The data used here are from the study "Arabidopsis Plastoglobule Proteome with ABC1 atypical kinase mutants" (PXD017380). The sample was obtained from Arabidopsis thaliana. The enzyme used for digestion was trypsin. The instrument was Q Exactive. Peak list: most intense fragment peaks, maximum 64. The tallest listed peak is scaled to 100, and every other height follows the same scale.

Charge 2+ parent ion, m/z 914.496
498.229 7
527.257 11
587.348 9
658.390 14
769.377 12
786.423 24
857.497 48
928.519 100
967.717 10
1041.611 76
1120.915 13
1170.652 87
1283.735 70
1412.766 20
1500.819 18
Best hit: IGTGSELEIAAQAAEVLR, probability 0.90
Modifications: none | Chemical formula: C78H134N22O28 | Theoretical neutral mass: 1826.9738 Da | Matched intensity: 84% | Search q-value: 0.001 | Neutral mass: 1826.977 Da | Stretches of unproven order: I1-S5, A11-Q12, A14-R18
Assignments: y5 = 587.348 | y6 = 658.390 | b8-18 = 769.377 | y8 = 857.497 | y9 = 928.519 | y10 = 1041.611 | y11 = 1170.652 | y12 = 1283.735 | y13 = 1412.766